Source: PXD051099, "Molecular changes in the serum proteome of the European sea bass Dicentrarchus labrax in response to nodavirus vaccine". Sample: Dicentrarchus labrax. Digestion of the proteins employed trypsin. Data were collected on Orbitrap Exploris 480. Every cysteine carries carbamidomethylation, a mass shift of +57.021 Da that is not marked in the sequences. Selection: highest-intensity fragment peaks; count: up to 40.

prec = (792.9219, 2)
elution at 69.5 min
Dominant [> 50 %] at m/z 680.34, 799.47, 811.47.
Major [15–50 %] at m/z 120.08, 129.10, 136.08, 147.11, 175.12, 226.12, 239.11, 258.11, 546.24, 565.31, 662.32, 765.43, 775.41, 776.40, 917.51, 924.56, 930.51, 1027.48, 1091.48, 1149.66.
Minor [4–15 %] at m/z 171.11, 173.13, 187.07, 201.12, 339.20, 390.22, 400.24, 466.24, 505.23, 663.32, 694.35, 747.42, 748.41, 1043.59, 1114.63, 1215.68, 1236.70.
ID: GSGFSPQLPPIETVR
Estimated probability: 90%
PTMs: none
Elemental formula: C71H113N19O22
Error: -1.0 ppm
Cleavages seen: 4 of 14
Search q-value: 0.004
Precursor neutral mass: 1583.829 Da
Order not fixed by the main ion series: G1-F4, P6-L8, P9-V14
Labelled peaks:
Imm-F 120.08
y1 175.12
internal-PQL 339.20
y7 811.47
y10 1149.66
y11 1236.70